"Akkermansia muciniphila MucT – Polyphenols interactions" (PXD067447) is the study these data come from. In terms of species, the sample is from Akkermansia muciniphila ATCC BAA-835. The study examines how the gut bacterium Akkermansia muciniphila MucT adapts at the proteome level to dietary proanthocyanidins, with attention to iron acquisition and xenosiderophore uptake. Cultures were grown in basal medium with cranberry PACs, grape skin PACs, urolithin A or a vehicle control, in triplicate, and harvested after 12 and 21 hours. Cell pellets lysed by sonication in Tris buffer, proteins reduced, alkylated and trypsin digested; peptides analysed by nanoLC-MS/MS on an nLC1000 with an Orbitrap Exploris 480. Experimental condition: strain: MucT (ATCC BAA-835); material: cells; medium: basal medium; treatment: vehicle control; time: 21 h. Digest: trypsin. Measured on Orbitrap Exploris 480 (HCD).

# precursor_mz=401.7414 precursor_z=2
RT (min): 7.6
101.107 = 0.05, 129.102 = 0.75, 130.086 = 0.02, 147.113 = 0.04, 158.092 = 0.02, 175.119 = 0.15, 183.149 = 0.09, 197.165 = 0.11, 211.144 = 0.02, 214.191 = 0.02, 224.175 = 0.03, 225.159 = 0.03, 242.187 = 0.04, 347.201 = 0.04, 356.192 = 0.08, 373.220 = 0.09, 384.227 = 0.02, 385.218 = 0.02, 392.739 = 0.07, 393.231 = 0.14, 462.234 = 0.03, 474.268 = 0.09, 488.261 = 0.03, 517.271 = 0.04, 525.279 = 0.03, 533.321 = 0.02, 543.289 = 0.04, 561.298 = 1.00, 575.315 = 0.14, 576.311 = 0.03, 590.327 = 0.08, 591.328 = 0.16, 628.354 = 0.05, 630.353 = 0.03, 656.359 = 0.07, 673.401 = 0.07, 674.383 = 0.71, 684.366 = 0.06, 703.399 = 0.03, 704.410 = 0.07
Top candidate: KLSTPTR [almost certain, 99%]
Molecular formula: C34H63N11O11 | Theoretical neutral mass: 801.4709 Da | Error: -3.2 ppm | Intensity explained: 56% | Measured neutral mass: 801.468 Da | Order not shown by the fragments: P5-T6
Ion assignments: 101.107 a1+, 158.092 y1-NH3+, 175.119 y1+, 214.191 a2+, 224.175 b2-H2O+, 225.159 b2-NH3+, 242.187 b2+, 356.192 y3-NH3+, 373.220 y3+, 392.739 precursor-H2O++, 393.231 precursor-NH3++, 474.268 y4+, 543.289 y5-H2O+, 561.298 y5+, 674.383 y6+